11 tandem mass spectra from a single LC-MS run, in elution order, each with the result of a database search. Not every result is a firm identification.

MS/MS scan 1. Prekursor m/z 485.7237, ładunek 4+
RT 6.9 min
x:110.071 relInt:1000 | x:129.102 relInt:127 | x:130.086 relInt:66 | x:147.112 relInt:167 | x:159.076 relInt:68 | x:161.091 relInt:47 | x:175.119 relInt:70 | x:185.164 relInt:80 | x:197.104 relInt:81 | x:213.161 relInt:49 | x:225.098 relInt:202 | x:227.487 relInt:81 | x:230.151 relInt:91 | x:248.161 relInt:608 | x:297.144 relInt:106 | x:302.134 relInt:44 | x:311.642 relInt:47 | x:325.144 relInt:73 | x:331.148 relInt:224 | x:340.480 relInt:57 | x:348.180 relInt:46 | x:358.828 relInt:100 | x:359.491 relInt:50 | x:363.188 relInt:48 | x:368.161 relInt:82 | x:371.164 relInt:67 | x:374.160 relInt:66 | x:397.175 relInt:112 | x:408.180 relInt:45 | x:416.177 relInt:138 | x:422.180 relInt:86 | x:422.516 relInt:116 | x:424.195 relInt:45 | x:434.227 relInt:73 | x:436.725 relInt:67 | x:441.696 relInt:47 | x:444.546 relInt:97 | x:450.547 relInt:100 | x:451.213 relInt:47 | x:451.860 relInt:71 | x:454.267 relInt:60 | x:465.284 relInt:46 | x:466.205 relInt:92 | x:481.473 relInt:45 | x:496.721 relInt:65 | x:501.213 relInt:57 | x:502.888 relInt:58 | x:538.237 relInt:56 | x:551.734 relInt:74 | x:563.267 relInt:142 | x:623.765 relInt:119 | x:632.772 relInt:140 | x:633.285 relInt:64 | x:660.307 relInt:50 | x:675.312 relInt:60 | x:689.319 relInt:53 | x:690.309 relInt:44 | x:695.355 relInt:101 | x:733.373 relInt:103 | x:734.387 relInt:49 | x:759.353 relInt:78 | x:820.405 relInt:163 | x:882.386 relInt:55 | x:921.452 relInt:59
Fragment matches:
m/z 147.112: y1
m/z 248.161: y2
m/z 363.188: y3
m/z 434.227: y4
m/z 563.267: y5
m/z 733.373: y7
m/z 820.405: y8
m/z 921.452: y9
m/z 660.307: y13 2+
m/z 225.098: b2
m/z 882.386: b9
m/z 441.696: b9 2+
m/z 340.480: b10 3+
m/z 374.160: b11 3+
m/z 632.772: b13 2+
m/z 422.180: b13 3+
m/z 689.319: b14 2+
m/z 502.888: b15 3+
m/z 129.102: y1-H2O
m/z 130.086: y1-NH3
m/z 230.151: y2-H2O
m/z 466.205: b5-H2O
m/z 302.134: b6-H2O 2+
m/z 690.309: b7-H2O
m/z 501.213: b10-H2O 2+
m/z 551.734: b11-H2O 2+
m/z 623.765: b13-H2O 2+
m/z 197.104: a2
m/z 481.473: precursor-NH3 4+
m/z 159.076: internal-AS
m/z 110.071: Imm-H
m/z 422.516: b13 3+ 13C
Candidates: {"HSTASHSSSHTSGIEADTK": "99%"}

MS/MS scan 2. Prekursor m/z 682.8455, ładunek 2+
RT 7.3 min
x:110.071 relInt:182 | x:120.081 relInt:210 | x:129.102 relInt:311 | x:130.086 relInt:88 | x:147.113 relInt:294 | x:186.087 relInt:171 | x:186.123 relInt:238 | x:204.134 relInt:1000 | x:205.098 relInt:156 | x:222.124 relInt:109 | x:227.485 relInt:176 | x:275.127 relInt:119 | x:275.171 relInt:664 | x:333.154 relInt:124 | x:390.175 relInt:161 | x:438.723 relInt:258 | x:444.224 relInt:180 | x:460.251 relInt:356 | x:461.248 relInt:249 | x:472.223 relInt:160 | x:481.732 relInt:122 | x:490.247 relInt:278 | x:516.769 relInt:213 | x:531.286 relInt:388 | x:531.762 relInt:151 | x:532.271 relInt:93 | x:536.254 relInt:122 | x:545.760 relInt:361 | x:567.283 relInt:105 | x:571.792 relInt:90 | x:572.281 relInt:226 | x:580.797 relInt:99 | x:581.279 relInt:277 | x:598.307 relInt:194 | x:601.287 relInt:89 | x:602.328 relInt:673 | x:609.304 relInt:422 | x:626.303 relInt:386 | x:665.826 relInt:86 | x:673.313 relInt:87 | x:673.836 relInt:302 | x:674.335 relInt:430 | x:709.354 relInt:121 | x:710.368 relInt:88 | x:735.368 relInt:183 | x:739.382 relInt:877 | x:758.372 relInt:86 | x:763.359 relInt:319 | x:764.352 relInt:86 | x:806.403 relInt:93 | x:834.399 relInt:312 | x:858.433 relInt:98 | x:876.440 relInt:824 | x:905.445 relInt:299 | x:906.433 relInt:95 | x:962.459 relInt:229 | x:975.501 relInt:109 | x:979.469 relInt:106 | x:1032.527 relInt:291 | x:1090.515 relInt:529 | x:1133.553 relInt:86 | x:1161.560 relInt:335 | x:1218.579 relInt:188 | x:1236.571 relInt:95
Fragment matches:
m/z 147.113: y1
m/z 204.134: y2
m/z 275.171: y3
m/z 460.251: y5
m/z 531.286: y6
m/z 602.328: y7
m/z 739.382: y8
m/z 876.440: y9
m/z 438.723: y9 2+
m/z 975.501: y10
m/z 1032.527: y11
m/z 516.769: y11 2+
m/z 580.797: y12 2+
m/z 609.304: y13 2+
m/z 205.098: b2
m/z 333.154: b3
m/z 390.175: b4
m/z 626.303: b6
m/z 763.359: b7
m/z 834.399: b8
m/z 905.445: b9
m/z 962.459: b10
m/z 481.732: b10 2+
m/z 1090.515: b11
m/z 545.760: b11 2+
m/z 1161.560: b12
m/z 581.279: b12 2+
m/z 1218.579: b13
m/z 129.102: y1-H2O
m/z 130.086: y1-NH3
m/z 186.123: y2-H2O
m/z 472.223: b5-NH3
m/z 572.281: b12-H2O 2+
m/z 598.307: a6
m/z 735.368: a7
m/z 806.403: a8
m/z 1133.553: a12
m/z 673.836: precursor-H2O 2+
m/z 674.335: precursor-NH3 2+
m/z 186.087: internal-GQ
m/z 110.071: Imm-H
m/z 120.081: Imm-F
Candidates: {"FGQGVHHAAGQAGK": "99%"}

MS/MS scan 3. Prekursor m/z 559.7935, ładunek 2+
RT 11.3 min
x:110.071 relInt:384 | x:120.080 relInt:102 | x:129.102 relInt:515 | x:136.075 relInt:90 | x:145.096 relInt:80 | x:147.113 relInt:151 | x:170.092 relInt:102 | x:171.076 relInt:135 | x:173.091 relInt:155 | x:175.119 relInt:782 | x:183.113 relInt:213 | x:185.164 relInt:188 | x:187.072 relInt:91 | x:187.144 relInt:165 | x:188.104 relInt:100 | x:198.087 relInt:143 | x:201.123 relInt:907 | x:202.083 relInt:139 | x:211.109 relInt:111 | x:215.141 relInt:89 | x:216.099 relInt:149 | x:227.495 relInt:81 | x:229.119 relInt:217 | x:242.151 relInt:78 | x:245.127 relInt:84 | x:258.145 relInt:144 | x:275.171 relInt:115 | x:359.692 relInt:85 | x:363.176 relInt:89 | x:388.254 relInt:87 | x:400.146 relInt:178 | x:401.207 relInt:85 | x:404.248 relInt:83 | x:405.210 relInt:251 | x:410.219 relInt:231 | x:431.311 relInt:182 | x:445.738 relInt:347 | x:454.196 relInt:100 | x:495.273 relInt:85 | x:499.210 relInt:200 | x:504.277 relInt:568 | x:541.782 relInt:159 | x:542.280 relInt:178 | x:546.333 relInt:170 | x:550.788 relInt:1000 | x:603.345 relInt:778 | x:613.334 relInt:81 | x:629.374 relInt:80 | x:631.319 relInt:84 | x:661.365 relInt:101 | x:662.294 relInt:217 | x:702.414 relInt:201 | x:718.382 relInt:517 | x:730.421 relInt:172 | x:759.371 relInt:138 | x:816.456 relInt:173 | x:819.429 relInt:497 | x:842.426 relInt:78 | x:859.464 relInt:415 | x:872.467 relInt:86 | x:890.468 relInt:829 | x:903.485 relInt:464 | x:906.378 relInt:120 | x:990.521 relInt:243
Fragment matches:
m/z 175.119: y1
m/z 405.210: y3
m/z 504.277: y4
m/z 603.345: y5
m/z 702.414: y6
m/z 816.456: y7
m/z 903.485: y8
m/z 990.521: y9
m/z 216.099: b2
m/z 198.087: b2-H2O
m/z 400.146: b4-NH3
m/z 499.210: b5-NH3
m/z 188.104: a2
m/z 550.788: precursor-H2O 2+
Candidates: {"QSSNVVVTER": "99%"}

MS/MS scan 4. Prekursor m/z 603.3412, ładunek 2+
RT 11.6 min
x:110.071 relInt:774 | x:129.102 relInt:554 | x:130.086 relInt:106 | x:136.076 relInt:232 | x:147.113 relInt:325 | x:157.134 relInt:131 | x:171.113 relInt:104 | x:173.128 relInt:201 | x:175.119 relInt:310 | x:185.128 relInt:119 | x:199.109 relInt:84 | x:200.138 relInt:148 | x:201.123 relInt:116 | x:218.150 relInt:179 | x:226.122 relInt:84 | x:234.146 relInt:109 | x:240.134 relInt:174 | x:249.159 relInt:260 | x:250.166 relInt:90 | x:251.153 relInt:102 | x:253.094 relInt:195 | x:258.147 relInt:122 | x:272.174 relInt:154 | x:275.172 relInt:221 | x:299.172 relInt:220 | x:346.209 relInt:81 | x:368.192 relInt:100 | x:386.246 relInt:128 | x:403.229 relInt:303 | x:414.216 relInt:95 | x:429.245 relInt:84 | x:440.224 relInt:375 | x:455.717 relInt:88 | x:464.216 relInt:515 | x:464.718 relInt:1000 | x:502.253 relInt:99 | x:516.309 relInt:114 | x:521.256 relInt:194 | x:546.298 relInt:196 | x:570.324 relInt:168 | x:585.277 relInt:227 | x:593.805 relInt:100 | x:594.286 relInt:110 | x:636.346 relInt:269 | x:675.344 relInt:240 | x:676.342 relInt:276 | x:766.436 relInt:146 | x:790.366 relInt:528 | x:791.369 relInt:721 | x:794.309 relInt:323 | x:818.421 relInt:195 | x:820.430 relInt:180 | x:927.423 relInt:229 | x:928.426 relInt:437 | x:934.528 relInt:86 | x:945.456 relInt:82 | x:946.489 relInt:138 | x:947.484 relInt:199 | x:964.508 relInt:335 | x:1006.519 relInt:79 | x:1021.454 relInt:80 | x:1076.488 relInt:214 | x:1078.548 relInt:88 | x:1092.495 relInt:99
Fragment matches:
m/z 147.113: y1
m/z 218.150: y2
m/z 570.324: y6
m/z 440.224: b4
m/z 636.346: b6
m/z 820.430: b8
m/z 129.102: y1-H2O
m/z 130.086: y1-NH3
m/z 200.138: y2-H2O
m/z 201.123: y2-NH3
Candidates: {"RAPDPVPSPAAK": "90%"}

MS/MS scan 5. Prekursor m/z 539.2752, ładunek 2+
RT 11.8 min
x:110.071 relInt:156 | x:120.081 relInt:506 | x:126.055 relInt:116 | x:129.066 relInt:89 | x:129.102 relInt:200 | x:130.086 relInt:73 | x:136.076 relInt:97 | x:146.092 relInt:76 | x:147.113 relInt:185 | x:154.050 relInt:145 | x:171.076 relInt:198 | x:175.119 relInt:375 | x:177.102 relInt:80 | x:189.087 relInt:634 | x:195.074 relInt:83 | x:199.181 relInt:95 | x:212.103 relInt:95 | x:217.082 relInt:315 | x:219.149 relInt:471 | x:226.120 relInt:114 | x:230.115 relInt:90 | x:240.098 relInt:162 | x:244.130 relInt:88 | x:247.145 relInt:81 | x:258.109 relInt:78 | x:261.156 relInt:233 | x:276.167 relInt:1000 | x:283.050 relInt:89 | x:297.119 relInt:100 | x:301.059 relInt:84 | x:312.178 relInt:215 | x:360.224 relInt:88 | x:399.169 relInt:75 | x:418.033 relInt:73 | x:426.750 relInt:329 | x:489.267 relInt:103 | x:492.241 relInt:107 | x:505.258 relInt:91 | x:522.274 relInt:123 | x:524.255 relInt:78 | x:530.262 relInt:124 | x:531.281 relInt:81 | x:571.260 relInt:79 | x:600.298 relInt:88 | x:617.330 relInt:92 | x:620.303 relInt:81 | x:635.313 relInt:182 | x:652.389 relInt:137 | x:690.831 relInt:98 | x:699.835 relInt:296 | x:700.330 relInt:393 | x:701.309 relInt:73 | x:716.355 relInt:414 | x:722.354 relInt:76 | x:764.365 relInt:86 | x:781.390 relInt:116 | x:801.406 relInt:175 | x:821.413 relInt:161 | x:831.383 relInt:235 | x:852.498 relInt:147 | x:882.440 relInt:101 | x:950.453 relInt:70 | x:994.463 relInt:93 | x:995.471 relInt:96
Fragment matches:
m/z 147.113: y1
m/z 261.156: y2
m/z 360.224: y3
m/z 489.267: y4
m/z 617.330: y5
m/z 821.413: y7
m/z 129.102: y1-H2O
m/z 130.086: y1-NH3
m/z 244.130: y2-NH3
m/z 600.298: y5-NH3
m/z 240.098: b2-NH3
m/z 297.119: b3-NH3
m/z 571.260: b5-H2O
m/z 530.262: precursor-H2O 2+
m/z 120.081: Imm-F
Candidates: {"QQGFQEVNK": "90%"}

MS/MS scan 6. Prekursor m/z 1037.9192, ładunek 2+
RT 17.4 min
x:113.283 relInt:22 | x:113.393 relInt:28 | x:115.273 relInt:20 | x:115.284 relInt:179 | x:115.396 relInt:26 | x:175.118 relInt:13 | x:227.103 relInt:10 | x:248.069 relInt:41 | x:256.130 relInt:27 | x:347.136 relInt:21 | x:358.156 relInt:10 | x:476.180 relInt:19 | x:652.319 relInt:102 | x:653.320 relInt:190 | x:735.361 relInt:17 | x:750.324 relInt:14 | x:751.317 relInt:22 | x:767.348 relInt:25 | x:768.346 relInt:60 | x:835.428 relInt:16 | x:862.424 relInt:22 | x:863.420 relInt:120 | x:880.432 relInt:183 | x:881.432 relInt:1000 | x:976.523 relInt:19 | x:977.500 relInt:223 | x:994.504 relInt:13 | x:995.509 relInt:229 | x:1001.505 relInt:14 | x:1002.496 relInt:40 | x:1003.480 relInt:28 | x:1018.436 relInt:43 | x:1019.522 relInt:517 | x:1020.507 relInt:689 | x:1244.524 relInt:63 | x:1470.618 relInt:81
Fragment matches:
m/z 1018.436: y10
m/z 1244.524: y12
m/z 1470.618: y14
m/z 248.069: b2
m/z 347.136: b3
m/z 476.180: b4
Candidates: {"SC(cam)VEEPEPEPEATEGDGDK": "90%"}

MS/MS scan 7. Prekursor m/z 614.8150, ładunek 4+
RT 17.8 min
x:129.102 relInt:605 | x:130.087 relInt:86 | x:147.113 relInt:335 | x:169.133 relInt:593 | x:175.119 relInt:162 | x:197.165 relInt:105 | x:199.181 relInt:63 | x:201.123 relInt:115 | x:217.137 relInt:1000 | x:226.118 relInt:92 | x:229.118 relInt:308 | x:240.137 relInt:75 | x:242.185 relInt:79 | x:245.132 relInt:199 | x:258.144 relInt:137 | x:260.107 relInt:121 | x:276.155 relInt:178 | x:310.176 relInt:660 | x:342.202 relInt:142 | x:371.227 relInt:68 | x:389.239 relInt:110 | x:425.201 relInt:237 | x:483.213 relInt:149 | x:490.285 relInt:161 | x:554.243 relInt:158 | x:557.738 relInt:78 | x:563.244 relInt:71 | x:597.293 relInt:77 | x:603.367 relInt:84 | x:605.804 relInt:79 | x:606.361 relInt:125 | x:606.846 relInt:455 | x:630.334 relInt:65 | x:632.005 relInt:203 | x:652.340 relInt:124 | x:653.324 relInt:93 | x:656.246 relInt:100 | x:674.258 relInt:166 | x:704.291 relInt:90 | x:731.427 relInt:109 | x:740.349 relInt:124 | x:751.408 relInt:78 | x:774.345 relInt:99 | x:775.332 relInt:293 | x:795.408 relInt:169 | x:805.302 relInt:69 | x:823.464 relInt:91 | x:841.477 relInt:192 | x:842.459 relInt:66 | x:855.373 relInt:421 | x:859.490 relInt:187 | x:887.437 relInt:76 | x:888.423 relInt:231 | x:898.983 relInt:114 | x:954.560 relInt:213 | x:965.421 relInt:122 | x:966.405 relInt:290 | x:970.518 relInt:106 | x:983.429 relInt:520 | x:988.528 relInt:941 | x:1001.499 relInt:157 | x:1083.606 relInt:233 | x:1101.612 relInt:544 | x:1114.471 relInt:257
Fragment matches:
m/z 175.119: y1
m/z 795.408: y7
m/z 630.334: y11 2+
m/z 898.983: y17 2+
m/z 632.005: y18 3+
m/z 563.244: b5
Candidates: {"GDKDFPPAAAQVAHQKPHASIDR": "60%"}
Likely interfering peptide: KIEQQLTLEK, 2+, precursor 615.36. Ions: y1 147.113, b2 242.185, y2 276.155, b3 371.227, y3 389.239, y4 490.285, y5 603.367, y6 731.427, b7 841.477, y7 859.490, b8 954.560, y8 988.528, b9 1083.606, y9 1101.612

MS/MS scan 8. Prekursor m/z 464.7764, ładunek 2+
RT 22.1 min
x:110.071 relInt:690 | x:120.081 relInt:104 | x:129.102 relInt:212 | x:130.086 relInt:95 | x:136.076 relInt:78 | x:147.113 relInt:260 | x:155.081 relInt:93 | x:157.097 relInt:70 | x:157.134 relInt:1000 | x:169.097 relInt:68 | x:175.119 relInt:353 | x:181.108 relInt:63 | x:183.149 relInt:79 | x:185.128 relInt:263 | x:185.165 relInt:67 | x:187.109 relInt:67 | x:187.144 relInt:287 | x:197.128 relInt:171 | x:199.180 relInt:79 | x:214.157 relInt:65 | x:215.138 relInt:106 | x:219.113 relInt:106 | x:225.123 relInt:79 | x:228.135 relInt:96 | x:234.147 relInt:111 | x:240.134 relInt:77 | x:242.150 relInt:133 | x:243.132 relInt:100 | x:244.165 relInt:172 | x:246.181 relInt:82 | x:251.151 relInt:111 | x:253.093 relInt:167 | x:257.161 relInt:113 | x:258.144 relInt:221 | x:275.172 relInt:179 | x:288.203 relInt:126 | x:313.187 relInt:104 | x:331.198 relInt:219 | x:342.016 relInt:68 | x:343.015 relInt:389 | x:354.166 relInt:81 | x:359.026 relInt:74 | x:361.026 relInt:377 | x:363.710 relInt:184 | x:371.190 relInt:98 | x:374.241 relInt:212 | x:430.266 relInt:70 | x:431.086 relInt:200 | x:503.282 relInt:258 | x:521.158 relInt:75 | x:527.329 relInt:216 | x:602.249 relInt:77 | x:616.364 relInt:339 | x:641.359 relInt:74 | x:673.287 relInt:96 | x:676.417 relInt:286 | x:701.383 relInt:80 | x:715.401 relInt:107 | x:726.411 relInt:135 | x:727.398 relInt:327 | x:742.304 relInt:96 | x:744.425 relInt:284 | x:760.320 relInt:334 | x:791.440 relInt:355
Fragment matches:
m/z 147.113: y1
m/z 275.172: y2
m/z 374.241: y3
m/z 503.282: y4
m/z 616.364: y5
m/z 744.425: y6
m/z 185.128: b2
m/z 313.187: b3
m/z 129.102: y1-H2O
m/z 130.086: y1-NH3
m/z 257.161: y2-H2O
m/z 258.144: y2-NH3
m/z 726.411: y6-H2O
m/z 727.398: y6-NH3
m/z 363.710: y6-H2O 2+
m/z 157.134: a2
m/z 371.190: internal-QLE
Candidates: {"ALQLEVQK": "99%"}

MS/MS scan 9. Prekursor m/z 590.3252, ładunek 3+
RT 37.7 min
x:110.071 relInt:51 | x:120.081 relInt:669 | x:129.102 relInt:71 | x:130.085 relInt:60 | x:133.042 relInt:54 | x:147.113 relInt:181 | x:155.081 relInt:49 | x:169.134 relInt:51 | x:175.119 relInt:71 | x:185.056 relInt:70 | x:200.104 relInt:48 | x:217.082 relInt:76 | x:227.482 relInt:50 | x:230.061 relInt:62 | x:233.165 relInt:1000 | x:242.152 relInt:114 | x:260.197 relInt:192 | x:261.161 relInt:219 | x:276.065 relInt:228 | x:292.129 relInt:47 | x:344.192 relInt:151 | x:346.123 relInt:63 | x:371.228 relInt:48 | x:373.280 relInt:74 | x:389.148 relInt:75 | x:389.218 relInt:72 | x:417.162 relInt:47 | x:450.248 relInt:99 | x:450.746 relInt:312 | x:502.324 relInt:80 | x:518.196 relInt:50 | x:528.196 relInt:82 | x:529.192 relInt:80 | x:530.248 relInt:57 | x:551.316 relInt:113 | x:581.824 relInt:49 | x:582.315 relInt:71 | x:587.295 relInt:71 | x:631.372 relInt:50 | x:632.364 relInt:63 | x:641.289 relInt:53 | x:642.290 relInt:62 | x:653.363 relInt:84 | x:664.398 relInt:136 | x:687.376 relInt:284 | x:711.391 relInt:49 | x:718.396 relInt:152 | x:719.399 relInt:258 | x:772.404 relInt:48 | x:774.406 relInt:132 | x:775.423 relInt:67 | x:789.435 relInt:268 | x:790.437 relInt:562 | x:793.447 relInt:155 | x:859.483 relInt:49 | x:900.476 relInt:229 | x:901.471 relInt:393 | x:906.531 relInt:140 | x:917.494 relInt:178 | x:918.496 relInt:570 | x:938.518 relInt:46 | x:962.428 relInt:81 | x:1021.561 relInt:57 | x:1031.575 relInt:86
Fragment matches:
m/z 175.119: y1
m/z 687.376: y7
m/z 344.192: y7 2+
m/z 774.406: y8
m/z 582.315: b6
m/z 653.363: b7
Candidates: {"TPQLAAAVSGVSPGASSLR": "90%"}
Likely interfering peptide: FLQASEELLK, 2+, precursor 589.33. Ions: y1 147.113, y2 260.197, b2 261.161, y3 373.280, b3 389.218, y4 502.324, y6 718.396, y7 789.435, y8 917.494

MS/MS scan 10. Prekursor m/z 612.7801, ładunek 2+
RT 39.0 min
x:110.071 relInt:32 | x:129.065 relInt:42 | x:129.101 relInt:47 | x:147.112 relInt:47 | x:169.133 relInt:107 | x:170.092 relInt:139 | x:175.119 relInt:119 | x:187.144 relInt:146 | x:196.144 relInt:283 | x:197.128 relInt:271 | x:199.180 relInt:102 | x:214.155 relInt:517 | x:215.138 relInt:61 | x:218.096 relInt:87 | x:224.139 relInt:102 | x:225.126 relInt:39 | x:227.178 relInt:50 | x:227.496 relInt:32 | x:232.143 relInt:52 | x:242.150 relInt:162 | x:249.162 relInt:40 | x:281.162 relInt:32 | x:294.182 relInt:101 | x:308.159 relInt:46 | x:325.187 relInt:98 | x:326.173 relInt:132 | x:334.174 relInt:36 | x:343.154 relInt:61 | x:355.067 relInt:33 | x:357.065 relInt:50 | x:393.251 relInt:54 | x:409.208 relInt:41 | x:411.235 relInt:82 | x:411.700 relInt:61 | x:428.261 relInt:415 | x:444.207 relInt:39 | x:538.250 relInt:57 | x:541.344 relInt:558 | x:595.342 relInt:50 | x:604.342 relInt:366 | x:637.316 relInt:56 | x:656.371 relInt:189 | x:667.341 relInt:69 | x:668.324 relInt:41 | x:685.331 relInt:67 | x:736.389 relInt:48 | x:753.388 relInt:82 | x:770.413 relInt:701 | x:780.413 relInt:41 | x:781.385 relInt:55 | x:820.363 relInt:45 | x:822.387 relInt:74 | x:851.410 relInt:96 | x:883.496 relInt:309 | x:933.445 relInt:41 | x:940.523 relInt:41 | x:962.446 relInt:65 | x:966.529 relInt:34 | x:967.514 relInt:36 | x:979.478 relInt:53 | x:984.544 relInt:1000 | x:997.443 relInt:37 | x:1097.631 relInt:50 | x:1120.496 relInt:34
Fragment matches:
m/z 147.112: y1
m/z 294.182: y2
m/z 409.208: y3
m/z 538.250: y4
m/z 637.316: y5
m/z 736.389: y6
m/z 851.410: y7
m/z 979.478: y8
m/z 129.101: y1-H2O
m/z 962.446: y8-NH3
m/z 218.096: a2
Candidates: {"NMQDVVEDFK": "90%"}

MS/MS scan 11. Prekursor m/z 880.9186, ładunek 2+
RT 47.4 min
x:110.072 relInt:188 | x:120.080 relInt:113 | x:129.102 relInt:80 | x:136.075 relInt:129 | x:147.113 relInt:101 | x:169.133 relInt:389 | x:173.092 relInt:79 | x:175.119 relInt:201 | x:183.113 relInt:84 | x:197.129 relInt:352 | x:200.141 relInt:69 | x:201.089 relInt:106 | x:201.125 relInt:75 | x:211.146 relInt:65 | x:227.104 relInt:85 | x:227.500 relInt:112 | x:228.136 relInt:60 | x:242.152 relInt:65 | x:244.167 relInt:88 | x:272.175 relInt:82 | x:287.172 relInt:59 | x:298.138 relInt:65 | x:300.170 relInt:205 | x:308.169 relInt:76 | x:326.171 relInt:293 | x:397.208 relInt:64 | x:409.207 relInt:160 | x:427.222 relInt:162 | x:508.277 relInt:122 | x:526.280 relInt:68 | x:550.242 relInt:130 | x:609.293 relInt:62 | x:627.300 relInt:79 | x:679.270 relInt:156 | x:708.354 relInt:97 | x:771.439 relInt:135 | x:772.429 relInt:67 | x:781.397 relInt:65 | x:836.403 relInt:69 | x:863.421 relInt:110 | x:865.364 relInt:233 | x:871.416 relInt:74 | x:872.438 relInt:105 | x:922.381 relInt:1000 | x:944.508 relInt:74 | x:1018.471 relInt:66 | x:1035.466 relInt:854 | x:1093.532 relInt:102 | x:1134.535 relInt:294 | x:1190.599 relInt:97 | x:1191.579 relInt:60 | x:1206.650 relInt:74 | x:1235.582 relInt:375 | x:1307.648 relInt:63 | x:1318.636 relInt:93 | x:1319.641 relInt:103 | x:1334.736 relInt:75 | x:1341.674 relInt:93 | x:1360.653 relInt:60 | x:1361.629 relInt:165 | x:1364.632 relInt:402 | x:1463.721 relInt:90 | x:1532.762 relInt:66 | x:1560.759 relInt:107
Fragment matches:
m/z 175.119: y1
m/z 550.242: y4
m/z 865.364: y6
m/z 922.381: y7
m/z 1035.466: y8
m/z 1134.535: y9
m/z 1235.582: y10
m/z 1364.632: y11
m/z 1463.721: y12
m/z 1560.759: y13
m/z 201.089: b2
m/z 298.138: b3
m/z 397.208: b4
m/z 627.300: b6
m/z 836.403: y14-H2O 2+
m/z 609.293: b6-H2O
m/z 708.354: b7-H2O
m/z 173.092: a2
m/z 169.133: internal-PV-CO
m/z 183.113: internal-TV-H2O
m/z 197.129: internal-PV
m/z 201.125: internal-TV
m/z 227.104: internal-EP
m/z 326.171: internal-EPV
m/z 427.222: internal-PVET
Candidates: {"AEPVETVLGWETC(cam)NR": "99%"}

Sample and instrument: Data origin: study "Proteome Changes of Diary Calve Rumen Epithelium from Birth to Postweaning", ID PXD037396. Sample: Bos taurus. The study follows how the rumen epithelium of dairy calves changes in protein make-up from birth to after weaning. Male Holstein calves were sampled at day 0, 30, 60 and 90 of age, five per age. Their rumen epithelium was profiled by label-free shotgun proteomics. Experimental condition: strain: Holstein; material: rumen epithelium. Protease: trypsin. The instrument in this experiment was Q Exactive HF; ions were fragmented by HCD.